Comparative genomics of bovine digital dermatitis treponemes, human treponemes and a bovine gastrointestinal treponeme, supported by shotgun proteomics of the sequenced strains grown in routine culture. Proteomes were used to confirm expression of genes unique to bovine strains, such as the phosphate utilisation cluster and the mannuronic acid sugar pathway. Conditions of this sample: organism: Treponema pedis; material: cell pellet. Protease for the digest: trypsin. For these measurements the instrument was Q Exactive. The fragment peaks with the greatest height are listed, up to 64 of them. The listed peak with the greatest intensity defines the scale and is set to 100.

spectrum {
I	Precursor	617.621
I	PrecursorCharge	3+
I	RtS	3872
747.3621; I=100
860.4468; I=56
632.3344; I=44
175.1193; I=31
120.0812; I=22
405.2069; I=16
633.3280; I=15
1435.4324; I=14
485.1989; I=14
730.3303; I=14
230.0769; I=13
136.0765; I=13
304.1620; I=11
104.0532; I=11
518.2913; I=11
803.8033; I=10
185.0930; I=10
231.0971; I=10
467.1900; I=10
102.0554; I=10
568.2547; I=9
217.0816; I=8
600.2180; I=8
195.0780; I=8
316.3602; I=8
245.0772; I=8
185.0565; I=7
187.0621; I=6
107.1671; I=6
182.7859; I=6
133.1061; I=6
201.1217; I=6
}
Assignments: y(6) = 747.3621 | y(7) = 860.4468 | y(5) = 632.3344 | y(1) = 175.1193 | y(3) = 405.2069 | b(5)-H2O = 485.1989 | y(6)-NH3 = 730.3303 | internal-DN = 230.0769 | y(2) = 304.1620 | Imm-M = 104.0532 | y(4) = 518.2913 | b(2) = 231.0971 | a(1) = 102.0554 | internal-DE-CO = 217.0816 | internal-DE = 245.0772
Proposed sequence: ETGNTMDELIDNLTER (confidence 0.99)
Modifications: none | Molecular formula: C74H123N21O32S | Share of listed intensity explained: 68% | Protein: (R)-2-hydroxyglutaryl-CoA dehydratase subunit beta (TPE_0431, S5ZK33) | Position in protein: 315-330 | Neutral mass: 1849.841 Da